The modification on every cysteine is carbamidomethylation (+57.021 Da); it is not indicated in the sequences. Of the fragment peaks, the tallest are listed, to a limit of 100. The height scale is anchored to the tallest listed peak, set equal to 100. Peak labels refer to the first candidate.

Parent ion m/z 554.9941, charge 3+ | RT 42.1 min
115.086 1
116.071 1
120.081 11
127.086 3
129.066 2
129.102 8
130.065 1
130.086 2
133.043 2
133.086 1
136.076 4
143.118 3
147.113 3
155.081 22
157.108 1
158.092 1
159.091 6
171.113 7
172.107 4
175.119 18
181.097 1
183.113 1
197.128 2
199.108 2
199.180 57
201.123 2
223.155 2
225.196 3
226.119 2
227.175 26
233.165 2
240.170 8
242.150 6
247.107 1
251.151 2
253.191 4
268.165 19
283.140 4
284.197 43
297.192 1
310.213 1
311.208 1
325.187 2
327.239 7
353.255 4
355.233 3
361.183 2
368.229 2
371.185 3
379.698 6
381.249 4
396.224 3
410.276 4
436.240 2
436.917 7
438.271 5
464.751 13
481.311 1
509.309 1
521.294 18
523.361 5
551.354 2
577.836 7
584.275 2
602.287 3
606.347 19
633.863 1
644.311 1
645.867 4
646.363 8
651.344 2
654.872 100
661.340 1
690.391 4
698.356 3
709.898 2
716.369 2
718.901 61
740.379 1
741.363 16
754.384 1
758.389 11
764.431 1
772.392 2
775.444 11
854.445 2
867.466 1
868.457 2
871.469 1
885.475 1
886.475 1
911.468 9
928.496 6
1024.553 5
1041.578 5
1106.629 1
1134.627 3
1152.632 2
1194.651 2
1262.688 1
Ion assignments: {"internal-PG-CO": 127.086, "internal-GA": 129.066, "internal-LG-CO": 143.118, "internal-PG": 155.081, "y1-H2O": 157.108, "y1-NH3": 158.092, "internal-LG": 171.113, "y1": 175.119, "y3(2+)": 181.097, "a2": 199.180, "internal-GAP": 226.119, "b2": 227.175, "internal-LGA": 242.150, "internal-PGI": 268.165, "internal-GAPG": 283.140, "b3": 284.197, "internal-GLPG": 325.187, "a4": 327.239, "b4": 355.233, "y3": 361.183, "y7-NH3(2+)": 371.185, "y7(2+)": 379.698, "internal-PGIL": 381.249, "y8(2+)": 436.240, "internal-PGILG": 438.271, "y9(2+)": 464.751, "a6": 481.311, "b6": 509.309, "y10(2+)": 521.294, "internal-PGILGL": 551.354, "y11(2+)": 577.836, "internal-PGSRGE": 584.275, "y12(2+)": 606.347, "y6-NH3": 644.311, "y13-H2O(2+)": 645.867, "y13-NH3(2+)": 646.363, "y13(2+)": 654.872, "y6": 661.340, "y14(2+)": 690.391, "y15-H2O(2+)": 709.898, "y15(2+)": 718.901, "y7-H2O": 740.379, "y7-NH3": 741.363, "y7": 758.389, "y16(2+)": 775.444, "y8-NH3": 854.445, "y8": 871.469, "y9-NH3": 911.468, "y9": 928.496, "y10-NH3": 1024.553, "y10": 1041.578, "y12-NH3": 1194.651}
Suggested sequence: LLGAPGILGLPGSRGER (prob. 99%)
Modifications: none | Chemical formula: C73H127N23O21 | Theoretical neutral mass: 1661.9577 Da | Error: +1.7 ppm | Backbone bonds with an ion: 13 of 16

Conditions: The sample material stems from Homo sapiens. Conditions of this sample: strain: primary adipose-derived stem cells; medium: StemPro E8 serum- and albumin-free medium; time: 24 h preconditioning; method: nanoUPLC C18 reversed phase, Q Exactive Plus, positive mode, label-free. Fragmentation was done with HCD.